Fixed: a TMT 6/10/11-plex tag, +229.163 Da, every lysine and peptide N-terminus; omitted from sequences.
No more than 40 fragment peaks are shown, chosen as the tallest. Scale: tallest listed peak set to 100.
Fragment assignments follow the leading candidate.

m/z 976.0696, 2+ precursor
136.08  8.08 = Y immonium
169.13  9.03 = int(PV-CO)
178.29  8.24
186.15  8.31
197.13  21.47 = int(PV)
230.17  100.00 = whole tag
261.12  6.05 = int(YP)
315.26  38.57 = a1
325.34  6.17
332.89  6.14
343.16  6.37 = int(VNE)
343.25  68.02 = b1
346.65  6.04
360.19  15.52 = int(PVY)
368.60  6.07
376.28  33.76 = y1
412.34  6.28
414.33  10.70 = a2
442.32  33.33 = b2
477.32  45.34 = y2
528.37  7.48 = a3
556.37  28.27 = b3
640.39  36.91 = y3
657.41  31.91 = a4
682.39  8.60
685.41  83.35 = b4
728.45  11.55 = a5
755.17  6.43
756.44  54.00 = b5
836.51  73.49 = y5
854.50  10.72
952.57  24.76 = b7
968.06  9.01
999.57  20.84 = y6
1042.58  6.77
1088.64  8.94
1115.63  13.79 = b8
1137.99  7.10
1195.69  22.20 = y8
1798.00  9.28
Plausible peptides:
1. LVNEAPVYPVYTK [99%]
Modifications: only the fixed ones | Precursor error: +0.7 ppm | Share of listed intensity explained: 88% | Observed mass: 1950.125 Da

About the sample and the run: In terms of species, the sample is from Canis lupus familiaris. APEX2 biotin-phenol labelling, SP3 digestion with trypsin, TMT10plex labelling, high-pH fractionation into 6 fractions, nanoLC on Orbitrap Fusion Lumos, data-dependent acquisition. Experimental condition: strain: MDCK-II. The protein sample was treated with trypsin for digestion. What were the spectra measured on? Orbitrap Fusion Lumos.